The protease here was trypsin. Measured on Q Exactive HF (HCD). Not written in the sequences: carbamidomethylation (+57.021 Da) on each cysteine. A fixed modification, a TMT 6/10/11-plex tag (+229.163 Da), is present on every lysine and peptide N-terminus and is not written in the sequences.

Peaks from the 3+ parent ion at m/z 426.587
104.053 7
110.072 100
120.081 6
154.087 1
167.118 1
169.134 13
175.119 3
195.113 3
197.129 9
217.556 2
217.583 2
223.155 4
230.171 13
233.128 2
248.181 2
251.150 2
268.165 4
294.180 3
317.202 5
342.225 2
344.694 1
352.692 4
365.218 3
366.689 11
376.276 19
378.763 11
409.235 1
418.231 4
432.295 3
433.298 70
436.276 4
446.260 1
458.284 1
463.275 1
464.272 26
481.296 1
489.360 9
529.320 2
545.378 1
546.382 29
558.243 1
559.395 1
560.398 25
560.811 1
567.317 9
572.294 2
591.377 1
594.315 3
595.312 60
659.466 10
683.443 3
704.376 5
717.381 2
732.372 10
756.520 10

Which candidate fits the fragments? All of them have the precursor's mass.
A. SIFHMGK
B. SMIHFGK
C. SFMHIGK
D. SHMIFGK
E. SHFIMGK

Which one? C, SFMHIGK.

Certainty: 99%
Interpreted peaks:
376.276 → y1
433.298 → y2
546.382 → y3
683.443 → y4
342.225 → y4^2
317.202 → b1
464.272 → b2
595.312 → b3
732.372 → b4
366.689 → b4^2
446.260 → b2-18
436.276 → a2
567.317 → a3
704.376 → a4
223.155 → internal-HI-28
251.150 → internal-HI
104.053 → imm M
110.072 → imm H
120.081 → imm F
230.171 → intact tag